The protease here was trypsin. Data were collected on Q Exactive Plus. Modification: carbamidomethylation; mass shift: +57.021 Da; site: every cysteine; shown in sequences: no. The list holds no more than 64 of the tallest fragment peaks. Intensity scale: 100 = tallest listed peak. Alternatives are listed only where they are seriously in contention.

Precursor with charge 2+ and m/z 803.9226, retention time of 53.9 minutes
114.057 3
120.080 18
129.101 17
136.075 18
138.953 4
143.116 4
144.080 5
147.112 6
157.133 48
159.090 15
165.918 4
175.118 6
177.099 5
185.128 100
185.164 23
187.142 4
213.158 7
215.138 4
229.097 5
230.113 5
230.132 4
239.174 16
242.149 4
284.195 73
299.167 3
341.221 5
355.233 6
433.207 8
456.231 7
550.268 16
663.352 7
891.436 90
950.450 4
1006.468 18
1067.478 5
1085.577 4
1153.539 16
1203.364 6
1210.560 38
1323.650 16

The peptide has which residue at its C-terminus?
Lysine (K).

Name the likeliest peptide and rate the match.
AIVLGFDPMLNSMAK
Estimated confidence: 99%

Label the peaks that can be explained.
120.080 imm F, 129.101 y1-H2O+, 147.112 y1+, 157.133 a2+, 185.128 b2+, 185.164 internal-IV-CO, 213.158 internal-IV, 284.195 b3+, 433.207 internal-LGFD, 456.231 internal-PMLN, 550.268 y5+, 663.352 y6+, 891.436 y8+, 1006.468 y9+, 1153.539 y10+, 1210.560 y11+, 1323.650 y12+

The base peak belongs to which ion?
The ion at m/z 185.128 is b2+, corresponding to the first 2 residues (AI), charge 1+.

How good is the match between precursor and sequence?
Compared with the calculated m/z (803.9202), the error amounts to +3.0 ppm.